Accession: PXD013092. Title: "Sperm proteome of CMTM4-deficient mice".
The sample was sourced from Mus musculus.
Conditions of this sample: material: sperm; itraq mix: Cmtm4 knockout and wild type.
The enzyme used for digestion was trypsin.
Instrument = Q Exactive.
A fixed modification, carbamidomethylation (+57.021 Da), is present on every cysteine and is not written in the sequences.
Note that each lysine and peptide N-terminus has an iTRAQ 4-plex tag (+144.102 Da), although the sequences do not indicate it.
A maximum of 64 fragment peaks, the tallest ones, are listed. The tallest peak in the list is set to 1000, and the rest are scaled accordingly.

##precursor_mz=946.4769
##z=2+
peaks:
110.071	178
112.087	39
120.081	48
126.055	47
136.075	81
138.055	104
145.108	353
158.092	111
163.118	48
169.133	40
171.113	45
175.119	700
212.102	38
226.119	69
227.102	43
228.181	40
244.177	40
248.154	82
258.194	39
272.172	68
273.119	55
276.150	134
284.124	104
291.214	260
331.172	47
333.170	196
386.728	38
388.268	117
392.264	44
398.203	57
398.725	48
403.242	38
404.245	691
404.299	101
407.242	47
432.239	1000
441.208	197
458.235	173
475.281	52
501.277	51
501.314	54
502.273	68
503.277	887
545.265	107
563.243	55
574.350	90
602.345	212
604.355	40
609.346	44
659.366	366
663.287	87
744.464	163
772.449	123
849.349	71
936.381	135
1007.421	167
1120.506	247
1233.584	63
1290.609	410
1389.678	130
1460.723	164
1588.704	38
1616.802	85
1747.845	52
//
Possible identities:
#1 MGVAVGILASGCSSPADR | 99%
Mods: only the fixed ones; Molecular formula: C75[13C]3H134N23[15N]O26S2; Bond coverage: 13 of 17; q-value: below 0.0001; Protein: Testis-expressed protein 44 (Tex44, Q9DA60); Measured neutral mass: 1890.939 Da; Residues whose order the peaks leave open: G11-S13, P15-D17
Annotated peaks: 175.12 (y1) | 458.24 (y4) | 545.27 (y5) | 849.35 (y8) | 936.38 (y9) | 1007.42 (y10) | 1120.51 (y11) | 1233.58 (y12) | 1290.61 (y13) | 1389.68 (y14) | 1460.72 (y15) | 1616.80 (y17) | 276.15 (b1) | 333.17 (b2) | 432.24 (b3) | 503.28 (b4) | 602.35 (b5) | 659.37 (b6) | 772.45 (b7) | 158.09 (y1-NH3) | 273.12 (y2-NH3) | 441.21 (y4-NH3) | 248.15 (a1) | 404.25 (a3) | 475.28 (a4) | 574.35 (a5) | 171.11 (int(VA)) | 284.12 (int(PAD)) | 112.09 (R-NH3 immonium) | 145.11 (tag ion)